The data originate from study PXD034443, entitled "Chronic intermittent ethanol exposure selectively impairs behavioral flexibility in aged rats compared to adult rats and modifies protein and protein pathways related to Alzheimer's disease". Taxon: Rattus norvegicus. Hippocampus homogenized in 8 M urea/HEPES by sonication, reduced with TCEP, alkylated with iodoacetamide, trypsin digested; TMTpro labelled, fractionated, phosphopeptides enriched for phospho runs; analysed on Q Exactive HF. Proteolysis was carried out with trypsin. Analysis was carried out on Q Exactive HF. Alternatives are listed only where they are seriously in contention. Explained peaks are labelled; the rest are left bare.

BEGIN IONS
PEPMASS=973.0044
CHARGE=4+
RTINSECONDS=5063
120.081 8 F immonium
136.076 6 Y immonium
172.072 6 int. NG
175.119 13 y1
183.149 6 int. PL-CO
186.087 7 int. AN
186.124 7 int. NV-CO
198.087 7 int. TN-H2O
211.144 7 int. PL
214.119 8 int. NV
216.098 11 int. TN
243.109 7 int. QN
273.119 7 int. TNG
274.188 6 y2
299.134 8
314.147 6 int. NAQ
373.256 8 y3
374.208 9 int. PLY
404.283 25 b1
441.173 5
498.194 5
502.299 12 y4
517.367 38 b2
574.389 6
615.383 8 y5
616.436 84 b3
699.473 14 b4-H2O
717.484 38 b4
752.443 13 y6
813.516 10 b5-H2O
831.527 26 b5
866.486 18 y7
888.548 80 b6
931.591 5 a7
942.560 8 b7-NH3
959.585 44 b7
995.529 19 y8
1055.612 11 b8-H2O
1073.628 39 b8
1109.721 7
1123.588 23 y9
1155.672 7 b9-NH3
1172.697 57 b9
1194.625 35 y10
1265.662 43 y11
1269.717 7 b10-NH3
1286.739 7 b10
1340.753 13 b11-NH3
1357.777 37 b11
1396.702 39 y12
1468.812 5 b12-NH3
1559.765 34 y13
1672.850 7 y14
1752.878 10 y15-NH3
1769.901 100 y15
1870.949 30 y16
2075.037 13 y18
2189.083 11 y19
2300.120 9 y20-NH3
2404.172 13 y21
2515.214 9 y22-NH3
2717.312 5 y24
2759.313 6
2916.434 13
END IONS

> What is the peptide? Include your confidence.
(+304.21)-VLVTNGANVNAQSQNGFTPLYMAAQENHLEVVR
Estimated confidence: 99%
Lower-ranked matches: n/a

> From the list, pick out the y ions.
y1, y2, y3, y4, y5, y6, y7, y8, y9, y10, y11, y12, y13, y14, y15, y16, y18, y19, y21 and y24.